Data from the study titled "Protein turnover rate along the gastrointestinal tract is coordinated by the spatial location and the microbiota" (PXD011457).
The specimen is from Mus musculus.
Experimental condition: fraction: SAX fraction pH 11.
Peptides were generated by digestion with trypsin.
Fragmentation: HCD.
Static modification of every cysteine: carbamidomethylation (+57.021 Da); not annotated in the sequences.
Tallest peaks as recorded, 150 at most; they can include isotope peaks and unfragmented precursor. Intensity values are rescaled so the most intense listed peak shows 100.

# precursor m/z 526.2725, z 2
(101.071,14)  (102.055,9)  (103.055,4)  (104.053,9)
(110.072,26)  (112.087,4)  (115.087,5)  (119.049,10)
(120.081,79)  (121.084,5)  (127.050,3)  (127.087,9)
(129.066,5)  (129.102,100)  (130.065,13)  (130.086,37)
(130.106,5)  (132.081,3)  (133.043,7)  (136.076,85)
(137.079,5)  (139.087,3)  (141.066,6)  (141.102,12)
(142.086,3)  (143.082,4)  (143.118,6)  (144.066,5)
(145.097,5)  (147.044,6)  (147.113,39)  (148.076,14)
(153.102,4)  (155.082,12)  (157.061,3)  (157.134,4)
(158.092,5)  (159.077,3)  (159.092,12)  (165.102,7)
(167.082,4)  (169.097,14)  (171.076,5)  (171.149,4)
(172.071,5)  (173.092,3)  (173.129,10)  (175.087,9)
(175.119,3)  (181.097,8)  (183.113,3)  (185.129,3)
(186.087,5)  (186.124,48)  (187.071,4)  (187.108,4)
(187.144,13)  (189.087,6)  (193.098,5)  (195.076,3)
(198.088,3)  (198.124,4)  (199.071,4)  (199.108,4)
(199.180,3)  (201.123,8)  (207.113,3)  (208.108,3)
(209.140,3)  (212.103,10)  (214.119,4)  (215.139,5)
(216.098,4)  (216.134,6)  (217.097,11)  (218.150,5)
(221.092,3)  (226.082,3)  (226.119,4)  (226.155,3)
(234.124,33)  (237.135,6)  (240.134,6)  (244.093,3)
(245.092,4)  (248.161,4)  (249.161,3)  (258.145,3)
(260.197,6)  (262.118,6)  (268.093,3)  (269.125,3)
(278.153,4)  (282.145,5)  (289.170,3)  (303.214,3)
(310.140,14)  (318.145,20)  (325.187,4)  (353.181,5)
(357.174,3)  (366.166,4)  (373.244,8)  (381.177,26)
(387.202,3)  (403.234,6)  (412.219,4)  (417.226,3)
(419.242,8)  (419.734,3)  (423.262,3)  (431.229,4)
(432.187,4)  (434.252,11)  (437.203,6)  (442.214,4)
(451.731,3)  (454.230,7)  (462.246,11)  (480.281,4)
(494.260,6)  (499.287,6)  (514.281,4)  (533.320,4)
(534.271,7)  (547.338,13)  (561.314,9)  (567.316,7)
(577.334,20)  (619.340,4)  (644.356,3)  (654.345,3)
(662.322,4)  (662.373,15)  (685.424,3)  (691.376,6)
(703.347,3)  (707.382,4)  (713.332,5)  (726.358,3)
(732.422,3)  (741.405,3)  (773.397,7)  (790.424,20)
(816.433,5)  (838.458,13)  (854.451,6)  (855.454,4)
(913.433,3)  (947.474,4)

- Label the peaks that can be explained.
  147.113: y1 +K, 303.214: y2 +R, 434.252: y3 +M, 547.338: y4 +I, 790.424: y6 +QD, 262.118: b2 +NF, 129.102: y1-H2O, 130.086: y1-NH3, 417.226: y3-NH3, 644.356: y5-H2O, 773.397: y6-NH3, 387.202: y6-NH3²⁺, 245.092: b2-NH3, 234.124: a2, 357.174: QDI internal, 101.071: imm. Q, 104.053: imm. M, 112.087: imm. R-NH3, 120.081: imm. F, 121.084: imm. F M+1, 130.106: y1-H2O M+1

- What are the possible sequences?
  NFQDIMRK
Chance of being right: 98%